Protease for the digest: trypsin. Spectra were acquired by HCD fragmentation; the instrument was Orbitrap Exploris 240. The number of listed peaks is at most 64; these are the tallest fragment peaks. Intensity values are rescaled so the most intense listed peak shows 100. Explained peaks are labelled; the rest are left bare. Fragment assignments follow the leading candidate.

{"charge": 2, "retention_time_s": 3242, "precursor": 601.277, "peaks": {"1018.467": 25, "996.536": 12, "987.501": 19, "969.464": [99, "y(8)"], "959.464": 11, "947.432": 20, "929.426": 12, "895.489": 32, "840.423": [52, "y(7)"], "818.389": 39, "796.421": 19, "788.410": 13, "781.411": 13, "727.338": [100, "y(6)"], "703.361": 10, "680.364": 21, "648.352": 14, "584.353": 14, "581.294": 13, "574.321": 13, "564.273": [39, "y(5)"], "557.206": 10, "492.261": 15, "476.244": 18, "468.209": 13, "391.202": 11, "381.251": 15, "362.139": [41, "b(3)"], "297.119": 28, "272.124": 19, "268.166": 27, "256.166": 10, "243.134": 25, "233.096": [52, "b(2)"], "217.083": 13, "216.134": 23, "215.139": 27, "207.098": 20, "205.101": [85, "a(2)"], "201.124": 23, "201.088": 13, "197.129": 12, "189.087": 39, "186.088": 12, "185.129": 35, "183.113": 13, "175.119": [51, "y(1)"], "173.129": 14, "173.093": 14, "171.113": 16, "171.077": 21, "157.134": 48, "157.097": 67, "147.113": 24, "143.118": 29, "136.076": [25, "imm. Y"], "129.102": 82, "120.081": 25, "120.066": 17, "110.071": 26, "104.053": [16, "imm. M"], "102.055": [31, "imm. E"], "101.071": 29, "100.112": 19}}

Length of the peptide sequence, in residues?
10 residues long.

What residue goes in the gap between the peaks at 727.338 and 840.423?
Gap of 113.085 observed, consistent with residue mass 113.084 for leucine or isoleucine (L/I).

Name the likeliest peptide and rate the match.
TMEIYSNSTR
Match probability: 90%
Alternatives: -

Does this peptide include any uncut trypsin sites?
Count: 0.

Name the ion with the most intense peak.
m/z: 727.338 | Ion: y(6) | Description: the last 6 residues (YSNSTR), charge 1+